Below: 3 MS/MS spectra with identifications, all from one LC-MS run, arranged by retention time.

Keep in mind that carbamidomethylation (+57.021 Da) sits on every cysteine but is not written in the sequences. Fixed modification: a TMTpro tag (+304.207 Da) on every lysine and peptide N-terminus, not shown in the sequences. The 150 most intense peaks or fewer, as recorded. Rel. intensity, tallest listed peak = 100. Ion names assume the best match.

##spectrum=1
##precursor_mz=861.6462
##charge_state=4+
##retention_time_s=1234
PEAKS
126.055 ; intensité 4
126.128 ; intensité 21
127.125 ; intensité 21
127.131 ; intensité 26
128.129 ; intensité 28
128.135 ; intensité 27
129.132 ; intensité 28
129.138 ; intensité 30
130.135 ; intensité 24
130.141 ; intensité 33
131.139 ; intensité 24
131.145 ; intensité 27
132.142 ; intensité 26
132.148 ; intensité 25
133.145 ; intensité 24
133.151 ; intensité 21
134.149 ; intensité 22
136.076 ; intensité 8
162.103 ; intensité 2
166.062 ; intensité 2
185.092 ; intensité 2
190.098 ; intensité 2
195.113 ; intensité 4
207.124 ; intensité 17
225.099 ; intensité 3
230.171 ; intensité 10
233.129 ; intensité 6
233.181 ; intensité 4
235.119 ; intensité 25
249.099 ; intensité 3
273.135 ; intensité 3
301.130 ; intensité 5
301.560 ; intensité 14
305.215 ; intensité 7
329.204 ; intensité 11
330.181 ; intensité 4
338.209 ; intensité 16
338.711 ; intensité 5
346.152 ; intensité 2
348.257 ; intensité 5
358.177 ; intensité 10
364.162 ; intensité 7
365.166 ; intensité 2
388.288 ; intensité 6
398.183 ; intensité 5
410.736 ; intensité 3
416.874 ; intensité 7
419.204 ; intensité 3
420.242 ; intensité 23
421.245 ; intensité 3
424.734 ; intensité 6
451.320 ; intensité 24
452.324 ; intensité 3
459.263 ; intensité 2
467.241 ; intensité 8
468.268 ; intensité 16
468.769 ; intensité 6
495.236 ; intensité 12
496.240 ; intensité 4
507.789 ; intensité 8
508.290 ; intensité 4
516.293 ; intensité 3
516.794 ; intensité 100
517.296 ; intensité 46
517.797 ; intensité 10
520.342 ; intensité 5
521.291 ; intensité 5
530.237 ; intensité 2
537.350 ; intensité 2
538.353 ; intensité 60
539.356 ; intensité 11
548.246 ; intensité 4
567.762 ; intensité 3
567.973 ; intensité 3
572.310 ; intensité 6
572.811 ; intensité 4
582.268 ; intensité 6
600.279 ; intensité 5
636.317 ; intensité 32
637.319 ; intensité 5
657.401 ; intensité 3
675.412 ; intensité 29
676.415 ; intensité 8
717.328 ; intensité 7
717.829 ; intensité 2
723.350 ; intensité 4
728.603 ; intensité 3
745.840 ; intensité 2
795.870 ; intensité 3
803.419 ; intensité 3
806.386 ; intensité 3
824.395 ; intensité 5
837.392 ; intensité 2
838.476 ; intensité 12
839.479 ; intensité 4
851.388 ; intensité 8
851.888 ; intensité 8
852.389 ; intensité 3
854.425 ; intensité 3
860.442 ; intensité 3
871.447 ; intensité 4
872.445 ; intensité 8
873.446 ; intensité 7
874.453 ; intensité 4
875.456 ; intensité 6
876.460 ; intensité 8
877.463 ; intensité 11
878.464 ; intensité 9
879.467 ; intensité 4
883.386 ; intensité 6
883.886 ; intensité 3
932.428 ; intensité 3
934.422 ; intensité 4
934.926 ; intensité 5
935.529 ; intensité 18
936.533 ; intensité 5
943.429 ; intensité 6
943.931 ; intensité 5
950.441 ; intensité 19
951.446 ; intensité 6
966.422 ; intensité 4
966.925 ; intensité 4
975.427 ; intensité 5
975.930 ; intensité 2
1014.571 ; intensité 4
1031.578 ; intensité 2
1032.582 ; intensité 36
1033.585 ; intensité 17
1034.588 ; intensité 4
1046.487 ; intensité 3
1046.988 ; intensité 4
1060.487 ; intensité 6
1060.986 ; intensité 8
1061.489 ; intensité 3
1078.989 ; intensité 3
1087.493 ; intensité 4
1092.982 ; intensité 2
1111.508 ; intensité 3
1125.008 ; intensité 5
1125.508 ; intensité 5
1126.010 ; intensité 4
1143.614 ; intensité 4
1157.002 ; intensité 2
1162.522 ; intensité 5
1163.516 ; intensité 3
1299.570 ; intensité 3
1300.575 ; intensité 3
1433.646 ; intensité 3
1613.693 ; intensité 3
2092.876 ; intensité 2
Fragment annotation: y1 +K = 451.320; y2 +S = 538.353; y3 +H = 675.412; y3++ = 338.209; y4 +Y = 838.476; y5 +P = 935.529; y5++ = 468.268; y6 +P = 1032.582; y6++ = 516.794; b1 +D = 420.242; b2 +T = 521.291; b3 +D = 636.317; b4 +S = 723.350; b5 +T = 824.395; y2-H2O = 520.342; y3-H2O = 657.401; y3-H2O++ = 329.204; y4-H2O++ = 410.736; y5-H2O++ = 459.263; y6-H2O = 1014.571; y6-H2O++ = 507.789; y7-H2O = 1143.614; y7-H2O++ = 572.310; b5-H2O = 806.386; b7-H3PO4 = 950.441; b9-H3PO4 = 1162.522; b11-H3PO4 = 1433.646; b11-H3PO4++ = 717.328; b12-H3PO4++ = 745.840; b14-H3PO4++ = 883.386; b16-H3PO4++ = 975.427; b19-H3PO4++ = 1157.002; int. PS = 185.092; int. PP = 195.113; int. PH-CO = 207.124; int. HS = 225.099; int. PH = 235.119; int. YH-CO = 273.135; int. YH = 301.130; int. PHE-H2O = 346.152; int. PPY = 358.177; int. PHE = 364.162; int. PYH = 398.183; int. PSPH = 419.204; int. PPYH = 495.236; int. PSPHE = 548.246; int. PPYHS = 582.268; immonium Y = 136.076; whole tag = 305.215; tag reporter = 126.128; tag reporter = 127.125; tag reporter = 127.131; tag reporter = 128.129; tag reporter = 128.135; tag reporter = 129.132; tag reporter = 129.138; tag reporter = 130.135; tag reporter = 130.141; tag reporter = 131.139; tag reporter = 131.145; tag reporter = 132.142; tag reporter = 132.148; tag reporter = 133.145; tag reporter = 133.151; tag reporter = 134.149; y3++ M+1 = 338.711; int. PHE M+1 = 365.166; b1 M+1 = 421.245; y1 M+1 = 452.324; y5++ M+1 = 468.769; int. PPYH M+1 = 496.240; y6-H2O++ M+1 = 508.290; y6++ M+1 = 517.296; y6++ M+2 = 517.797; y2 M+1 = 539.356; y7-H2O++ M+1 = 572.811; b3 M+1 = 637.319; y3 M+1 = 676.415; b11-H3PO4++ M+1 = 717.829; y4 M+1 = 839.479; b14-H3PO4++ M+1 = 883.886; y5 M+1 = 936.533; b7-H3PO4 M+1 = 951.446; b16-H3PO4++ M+1 = 975.930; y6 M+1 = 1033.585; y6 M+2 = 1034.588; b9-H3PO4 M+1 = 1163.516
What it could be:
  DTDSTGS[Phospho]PDRDGM[Oxidation]QPSPHEPPYHSK selected as M+1 - 0.98
Bonds covered: 11 of 24
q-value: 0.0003
Organism: Mus musculus
Precursor neutral mass: 3442.556 Da (M+1 peak)

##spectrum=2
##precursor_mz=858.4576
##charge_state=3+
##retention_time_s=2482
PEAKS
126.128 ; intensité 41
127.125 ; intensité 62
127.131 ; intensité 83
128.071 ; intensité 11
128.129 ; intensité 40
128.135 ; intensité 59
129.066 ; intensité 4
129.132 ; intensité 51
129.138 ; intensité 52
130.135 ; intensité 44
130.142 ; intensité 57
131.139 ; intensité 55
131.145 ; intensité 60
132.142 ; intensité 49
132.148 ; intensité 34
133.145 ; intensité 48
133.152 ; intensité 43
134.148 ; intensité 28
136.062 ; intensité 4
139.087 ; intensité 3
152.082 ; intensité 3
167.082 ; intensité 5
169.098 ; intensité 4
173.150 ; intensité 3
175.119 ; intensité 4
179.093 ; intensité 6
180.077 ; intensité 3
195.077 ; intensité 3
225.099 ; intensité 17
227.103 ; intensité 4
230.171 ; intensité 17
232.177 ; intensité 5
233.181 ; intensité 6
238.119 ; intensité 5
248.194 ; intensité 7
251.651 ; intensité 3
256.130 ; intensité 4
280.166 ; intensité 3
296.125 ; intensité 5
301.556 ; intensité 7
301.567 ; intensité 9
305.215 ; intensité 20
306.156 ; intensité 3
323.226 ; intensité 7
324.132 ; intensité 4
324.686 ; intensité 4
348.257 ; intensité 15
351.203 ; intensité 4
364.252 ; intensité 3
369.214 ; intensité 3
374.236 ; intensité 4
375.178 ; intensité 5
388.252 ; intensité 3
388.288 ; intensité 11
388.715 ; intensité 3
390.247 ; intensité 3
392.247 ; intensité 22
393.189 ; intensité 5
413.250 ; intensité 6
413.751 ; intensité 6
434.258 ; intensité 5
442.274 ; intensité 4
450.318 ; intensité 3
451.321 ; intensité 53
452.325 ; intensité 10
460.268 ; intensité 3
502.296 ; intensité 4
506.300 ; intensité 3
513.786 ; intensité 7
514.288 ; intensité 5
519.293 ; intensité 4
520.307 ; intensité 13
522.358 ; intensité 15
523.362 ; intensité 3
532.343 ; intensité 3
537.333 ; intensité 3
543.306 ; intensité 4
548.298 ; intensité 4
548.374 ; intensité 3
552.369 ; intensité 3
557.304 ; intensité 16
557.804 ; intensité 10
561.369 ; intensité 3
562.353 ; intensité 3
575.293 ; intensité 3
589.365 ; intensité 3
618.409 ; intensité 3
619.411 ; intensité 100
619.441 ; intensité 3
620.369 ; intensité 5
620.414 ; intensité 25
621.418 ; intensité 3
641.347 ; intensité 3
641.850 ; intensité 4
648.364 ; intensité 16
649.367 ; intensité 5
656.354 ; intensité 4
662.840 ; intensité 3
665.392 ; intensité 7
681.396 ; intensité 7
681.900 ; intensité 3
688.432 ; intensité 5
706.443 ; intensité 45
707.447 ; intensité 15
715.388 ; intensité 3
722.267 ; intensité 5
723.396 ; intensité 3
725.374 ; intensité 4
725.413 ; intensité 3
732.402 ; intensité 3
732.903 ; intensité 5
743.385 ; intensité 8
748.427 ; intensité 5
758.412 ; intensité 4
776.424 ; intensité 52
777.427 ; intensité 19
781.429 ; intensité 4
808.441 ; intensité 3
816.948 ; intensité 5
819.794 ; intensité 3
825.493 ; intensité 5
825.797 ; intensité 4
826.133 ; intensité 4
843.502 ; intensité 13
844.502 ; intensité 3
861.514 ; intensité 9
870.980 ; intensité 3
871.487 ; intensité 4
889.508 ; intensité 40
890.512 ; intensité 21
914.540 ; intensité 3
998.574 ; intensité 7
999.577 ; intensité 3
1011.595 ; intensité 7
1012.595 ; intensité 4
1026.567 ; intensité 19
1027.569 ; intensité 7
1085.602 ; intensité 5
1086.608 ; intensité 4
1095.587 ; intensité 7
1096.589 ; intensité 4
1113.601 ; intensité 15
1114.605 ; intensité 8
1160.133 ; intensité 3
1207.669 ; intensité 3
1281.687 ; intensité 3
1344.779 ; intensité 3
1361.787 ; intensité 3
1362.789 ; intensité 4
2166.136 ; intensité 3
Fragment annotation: y1 +K = 451.321; y2 +A = 522.358; y3 +P = 619.411; y4 +S = 706.443; y5 +H = 843.502; y6 +A = 914.540; y7 +P = 1011.595; y7++ = 506.300; b1 +S = 392.247; b2 +Q = 520.307; b3 +Q = 648.364; b4 +Q = 776.424; b5 +L = 889.508; b6 +H = 1026.567; b6++ = 513.786; b7 +S = 1113.601; b7++ = 557.304; b9 +PA = 1281.687; b9++ = 641.347; y4-H2O = 688.432; y5-H2O = 825.493; y5-H2O++ = 413.250; y11-H3PO4 = 1361.787; y11-H3PO4++ = 681.396; b2-H2O = 502.296; b4-H2O = 758.412; b7-H2O = 1095.587; b7-H2O++ = 548.298; b11-H3PO4++ = 732.402; a1 = 364.252; a3 = 620.369; a4 = 748.427; a5 = 861.514; a6 = 998.574; a7 = 1085.602; int. PA = 169.098; int. HS = 225.099; int. SPA-H2O = 238.119; int. SPA = 256.130; int. PAH = 306.156; int. SPAL = 369.214; int. HSPA = 393.189; whole tag = 305.215; tag reporter = 126.128; tag reporter = 127.125; tag reporter = 127.131; tag reporter = 128.129; tag reporter = 128.135; tag reporter = 129.132; tag reporter = 129.138; tag reporter = 130.135; tag reporter = 130.142; tag reporter = 131.139; tag reporter = 131.145; tag reporter = 132.142; tag reporter = 132.148; tag reporter = 133.145; tag reporter = 133.152; tag reporter = 134.148; y5-H2O++ M+1 = 413.751; y1 M+1 = 452.325; b6++ M+1 = 514.288; y2 M+1 = 523.362; b7++ M+1 = 557.804; y3 M+1 = 620.414; y3 M+2 = 621.418; b9++ M+1 = 641.850; b3 M+1 = 649.367; y11-H3PO4++ M+1 = 681.900; y4 M+1 = 707.447; b11-H3PO4++ M+1 = 732.903; b4 M+1 = 777.427; y5 M+1 = 844.502; b5 M+1 = 890.512; a6 M+1 = 999.577; y7 M+1 = 1012.595; b6 M+1 = 1027.569; a7 M+1 = 1086.608; b7-H2O M+1 = 1096.589; b7 M+1 = 1114.605; y11-H3PO4 M+1 = 1362.789
What it could be:
  SQQQLHSPALS[Phospho]PAHSPAK selected as M+1 - 0.99
Bonds covered: 15 of 17
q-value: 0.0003
Organism: Mus musculus
Precursor neutral mass: 2572.351 Da (M+1 peak)

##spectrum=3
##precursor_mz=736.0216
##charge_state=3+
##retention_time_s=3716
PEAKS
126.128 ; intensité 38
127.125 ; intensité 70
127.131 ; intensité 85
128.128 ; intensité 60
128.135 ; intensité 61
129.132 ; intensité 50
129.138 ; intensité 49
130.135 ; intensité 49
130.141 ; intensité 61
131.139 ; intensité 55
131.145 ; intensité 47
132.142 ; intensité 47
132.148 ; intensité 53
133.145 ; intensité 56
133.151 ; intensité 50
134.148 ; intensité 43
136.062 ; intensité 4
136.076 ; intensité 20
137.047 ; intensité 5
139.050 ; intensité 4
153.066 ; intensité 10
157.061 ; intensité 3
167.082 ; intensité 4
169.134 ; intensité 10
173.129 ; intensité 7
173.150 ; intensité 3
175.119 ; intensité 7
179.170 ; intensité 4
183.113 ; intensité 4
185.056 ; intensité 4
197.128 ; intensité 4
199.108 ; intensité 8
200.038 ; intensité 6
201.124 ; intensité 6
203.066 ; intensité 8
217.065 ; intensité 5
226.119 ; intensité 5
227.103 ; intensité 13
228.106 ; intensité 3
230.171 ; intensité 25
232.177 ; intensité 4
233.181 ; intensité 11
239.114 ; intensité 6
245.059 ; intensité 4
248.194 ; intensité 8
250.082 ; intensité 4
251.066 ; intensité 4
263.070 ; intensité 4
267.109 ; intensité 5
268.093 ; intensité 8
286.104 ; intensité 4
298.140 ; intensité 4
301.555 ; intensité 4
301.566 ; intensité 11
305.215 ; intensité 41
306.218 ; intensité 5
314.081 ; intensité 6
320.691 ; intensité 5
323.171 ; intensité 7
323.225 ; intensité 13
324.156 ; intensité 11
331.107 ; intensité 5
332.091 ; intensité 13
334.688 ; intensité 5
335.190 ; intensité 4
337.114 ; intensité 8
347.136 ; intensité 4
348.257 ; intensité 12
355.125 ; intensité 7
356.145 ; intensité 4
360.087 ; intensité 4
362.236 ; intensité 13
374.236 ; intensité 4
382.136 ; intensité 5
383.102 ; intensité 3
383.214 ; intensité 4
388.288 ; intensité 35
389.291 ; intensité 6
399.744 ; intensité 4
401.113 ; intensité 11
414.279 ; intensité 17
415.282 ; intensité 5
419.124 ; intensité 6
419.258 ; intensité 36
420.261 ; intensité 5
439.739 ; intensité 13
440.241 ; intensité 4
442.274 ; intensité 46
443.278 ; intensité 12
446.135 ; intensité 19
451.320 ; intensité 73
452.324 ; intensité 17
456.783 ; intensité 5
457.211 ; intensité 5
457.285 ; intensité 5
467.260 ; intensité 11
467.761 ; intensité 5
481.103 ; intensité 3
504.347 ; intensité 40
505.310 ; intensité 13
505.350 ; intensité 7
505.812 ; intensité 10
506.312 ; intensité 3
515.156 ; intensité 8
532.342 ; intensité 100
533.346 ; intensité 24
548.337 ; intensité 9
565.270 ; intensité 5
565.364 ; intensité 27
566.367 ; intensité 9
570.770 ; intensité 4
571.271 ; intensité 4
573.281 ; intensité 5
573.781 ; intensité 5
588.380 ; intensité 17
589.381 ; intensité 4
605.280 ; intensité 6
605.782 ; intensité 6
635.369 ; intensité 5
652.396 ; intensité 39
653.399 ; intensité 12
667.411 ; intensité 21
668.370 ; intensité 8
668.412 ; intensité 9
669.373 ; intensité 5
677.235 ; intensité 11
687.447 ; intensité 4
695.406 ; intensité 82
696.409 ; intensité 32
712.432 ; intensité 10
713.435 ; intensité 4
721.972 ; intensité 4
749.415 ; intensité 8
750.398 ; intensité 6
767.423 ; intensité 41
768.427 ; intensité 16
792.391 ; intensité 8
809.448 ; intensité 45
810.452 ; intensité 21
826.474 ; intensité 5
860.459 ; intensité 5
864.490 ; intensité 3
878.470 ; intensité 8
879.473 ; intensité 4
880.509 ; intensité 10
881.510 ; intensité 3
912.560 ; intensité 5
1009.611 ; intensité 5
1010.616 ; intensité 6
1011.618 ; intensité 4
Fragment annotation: y1 +K = 451.320; y2 +N = 565.364; y3 +S = 652.396; y4 +D = 767.423; y5 +L = 880.509; b1 +G = 362.236; b2 +G = 419.258; b3 +L = 532.342; b4 +Y = 695.406; b5 +N = 809.448; y2-NH3 = 548.337; y3-NH3 = 635.369; y4-H2O = 749.415; y4-NH3 = 750.398; b6-H3PO4 = 878.470; a3 = 504.347; a4 = 667.411; int. SL-CO = 173.129; int. SL-H2O = 183.113; int. DS-H2O = 185.056; int. SL = 201.124; int. DS = 203.066; int. M[Oxidation]D = 263.070; immonium Y = 136.076; whole tag = 305.215; tag reporter = 126.128; tag reporter = 127.125; tag reporter = 127.131; tag reporter = 128.128; tag reporter = 128.135; tag reporter = 129.132; tag reporter = 129.138; tag reporter = 130.135; tag reporter = 130.141; tag reporter = 131.139; tag reporter = 131.145; tag reporter = 132.142; tag reporter = 132.148; tag reporter = 133.145; tag reporter = 133.151; tag reporter = 134.148; whole tag M+1 = 306.218; b2 M+1 = 420.261; y1 M+1 = 452.324; a3 M+1 = 505.350; b3 M+1 = 533.346; y2 M+1 = 566.367; y3 M+1 = 653.399; a4 M+1 = 668.412; b4 M+1 = 696.409; y4 M+1 = 768.427; b5 M+1 = 810.452; b6-H3PO4 M+1 = 879.473; y5 M+1 = 881.510
What it could be:
  GGLYNS[Phospho]M[Oxidation]DSLDSNK selected as M+1 - 0.98
Bonds covered: 10 of 13
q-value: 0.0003
Organism: Mus musculus
Precursor neutral mass: 2205.043 Da (M+1 peak)

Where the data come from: Origin (species): Mus musculus. Recorded for this sample: material: brain. Proteolysis: trypsin. Fragmentation was carried out by HCD, with Q Exactive HF as the instrument.